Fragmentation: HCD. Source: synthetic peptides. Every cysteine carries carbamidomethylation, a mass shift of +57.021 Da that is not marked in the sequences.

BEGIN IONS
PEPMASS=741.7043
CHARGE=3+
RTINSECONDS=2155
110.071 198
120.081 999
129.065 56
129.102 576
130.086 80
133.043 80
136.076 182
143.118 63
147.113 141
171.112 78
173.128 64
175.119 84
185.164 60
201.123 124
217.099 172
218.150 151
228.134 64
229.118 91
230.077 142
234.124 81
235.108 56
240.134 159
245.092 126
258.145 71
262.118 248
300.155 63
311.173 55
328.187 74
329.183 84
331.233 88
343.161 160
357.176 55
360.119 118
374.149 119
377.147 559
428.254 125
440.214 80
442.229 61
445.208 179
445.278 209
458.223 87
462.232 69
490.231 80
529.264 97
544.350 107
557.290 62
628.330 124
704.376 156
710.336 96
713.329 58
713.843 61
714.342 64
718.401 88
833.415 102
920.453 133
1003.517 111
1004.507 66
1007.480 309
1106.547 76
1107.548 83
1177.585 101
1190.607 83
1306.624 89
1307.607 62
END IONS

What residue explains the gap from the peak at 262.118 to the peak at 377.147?
Gap: 115.029 | Match: aspartate (D) | Residue mass: 115.027

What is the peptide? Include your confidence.
FNDLVAEKEAVSSECVNLAK
Match probability: 99%

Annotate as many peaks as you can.
120.081  immonium F
129.102  y1-H2O
130.086  y1-NH3
133.043  immonium C(cam)
143.118  internal-VA-CO
147.113  y1
171.112  internal-VA
201.123  y2-NH3
218.150  y2
228.134  internal-NL
229.118  internal-DL
230.077  internal-ND
234.124  a2
240.134  internal-EK-H2O
245.092  b2-NH3
258.145  internal-EK
262.118  b2
300.155  internal-VAE
311.173  internal-AEK-H2O
328.187  internal-DLV
329.183  internal-AEK
331.233  y3
343.161  internal-NDL
360.119  b3-NH3
374.149  internal-CVN
377.147  b3
428.254  y4-NH3
442.229  internal-NDLV
445.278  y4
458.223  internal-AEKE
462.232  a4
490.231  b4
544.350  y5
704.376  y6
833.415  y7
920.453  y8
1007.480  y9
1106.547  y10
1107.548  y10 iso1
1177.585  y11
1306.624  y12

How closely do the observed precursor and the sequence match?
Error in ppm: +1.0 (calculated m/z 741.7036).

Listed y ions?
y1, y2, y3, y4, y5, y6, y7, y8, y9, y10, y11 and y12.